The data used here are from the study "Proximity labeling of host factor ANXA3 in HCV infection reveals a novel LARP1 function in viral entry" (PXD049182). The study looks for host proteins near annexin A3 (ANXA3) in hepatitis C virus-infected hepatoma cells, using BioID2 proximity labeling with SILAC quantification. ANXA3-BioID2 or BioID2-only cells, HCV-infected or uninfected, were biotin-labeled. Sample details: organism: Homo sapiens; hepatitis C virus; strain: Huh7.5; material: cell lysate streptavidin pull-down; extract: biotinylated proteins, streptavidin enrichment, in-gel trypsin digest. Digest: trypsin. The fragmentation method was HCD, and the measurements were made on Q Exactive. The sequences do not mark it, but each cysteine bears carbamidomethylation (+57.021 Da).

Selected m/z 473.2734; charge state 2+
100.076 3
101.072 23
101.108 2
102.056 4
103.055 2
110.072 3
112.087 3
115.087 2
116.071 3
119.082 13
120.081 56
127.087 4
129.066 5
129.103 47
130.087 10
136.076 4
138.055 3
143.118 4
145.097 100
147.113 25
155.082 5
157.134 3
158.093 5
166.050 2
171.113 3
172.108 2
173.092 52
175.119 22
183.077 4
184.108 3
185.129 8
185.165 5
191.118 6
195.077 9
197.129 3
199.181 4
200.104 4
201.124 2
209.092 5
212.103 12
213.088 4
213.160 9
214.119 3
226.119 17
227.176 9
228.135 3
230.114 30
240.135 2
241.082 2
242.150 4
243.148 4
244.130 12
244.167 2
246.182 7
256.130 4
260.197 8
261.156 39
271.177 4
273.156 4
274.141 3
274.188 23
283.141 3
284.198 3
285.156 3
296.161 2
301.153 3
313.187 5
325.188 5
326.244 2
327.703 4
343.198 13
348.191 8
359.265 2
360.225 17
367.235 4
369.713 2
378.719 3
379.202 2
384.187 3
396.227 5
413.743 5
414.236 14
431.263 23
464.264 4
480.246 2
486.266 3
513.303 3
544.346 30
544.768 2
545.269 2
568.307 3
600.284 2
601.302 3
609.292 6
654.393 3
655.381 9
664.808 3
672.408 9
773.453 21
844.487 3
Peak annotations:
147.113 → y1 +K
261.156 → y2 +N
360.225 → y3 +V
431.263 → y4 +A
544.346 → y5 +L
672.408 → y6 +Q
773.453 → y7 +T
844.487 → y8 +A
173.092 → b2 +TA
274.141 → b3 +T
129.103 → y1-H2O
130.087 → y1-NH3
243.148 → y2-H2O
244.130 → y2-NH3
343.198 → y3-NH3
414.236 → y4-NH3
655.381 → y6-NH3
378.719 → y7-NH3 2+
413.743 → y8-H2O 2+
155.082 → b2-H2O
256.130 → b3-H2O
384.187 → b4-H2O
568.307 → b6-H2O
145.097 → a2
464.264 → precursor-H2O 2+
143.118 → internal AV-CO
157.134 → internal LA-CO
171.113 → internal AV
185.129 → internal LA
212.103 → internal TQ-H2O
214.119 → internal VN
230.114 → internal TQ
242.150 → internal QL
283.141 → internal ATQ-H2O
284.198 → internal LAV
285.156 → internal AVN
301.153 → internal ATQ
313.187 → internal QLA
101.072 → imm Q
101.108 → imm K
Proposed sequence: TATQLAVNK
How sure: 0.99
Alternative assignments: n/a
Formula: C40H72N12O14
Backbone bonds with an ion: 8 of 8
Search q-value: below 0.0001
Source protein: T-complex protein 1 subunit eta (CCT7, Q99832)
Residues: 127-135
Precursor neutral mass: 944.532 Da